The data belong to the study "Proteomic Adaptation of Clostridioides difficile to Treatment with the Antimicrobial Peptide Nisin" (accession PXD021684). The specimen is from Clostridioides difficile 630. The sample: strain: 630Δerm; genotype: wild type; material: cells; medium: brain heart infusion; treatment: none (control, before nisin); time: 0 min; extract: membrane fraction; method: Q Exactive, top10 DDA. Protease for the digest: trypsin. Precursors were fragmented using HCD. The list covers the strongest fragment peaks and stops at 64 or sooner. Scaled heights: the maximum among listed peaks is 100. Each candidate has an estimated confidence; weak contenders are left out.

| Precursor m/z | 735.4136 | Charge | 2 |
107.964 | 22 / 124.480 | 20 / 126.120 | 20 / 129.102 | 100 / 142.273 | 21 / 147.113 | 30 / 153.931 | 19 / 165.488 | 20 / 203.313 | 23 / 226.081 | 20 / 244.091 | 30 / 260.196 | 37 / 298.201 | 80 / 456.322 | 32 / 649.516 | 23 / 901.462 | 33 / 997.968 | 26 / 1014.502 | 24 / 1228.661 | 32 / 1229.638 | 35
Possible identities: {"KLDLVDDNTPVLK": "very likely, 90%"}
Monoisotopic mass: 1468.8137 Da; Cleavages seen: 5 of 12; Species: Clostridioides difficile; Precursor neutral mass: 1468.813 Da; Order not fixed by the main ion series: K1-L2, D3-V5, D6-T9, P10-V11
Peak assignments: 129.102 (y1-H2O), 147.113 (y1), 260.196 (y2), 456.322 (y4), 901.462 (y8), 1014.502 (b9), 1228.661 (y11)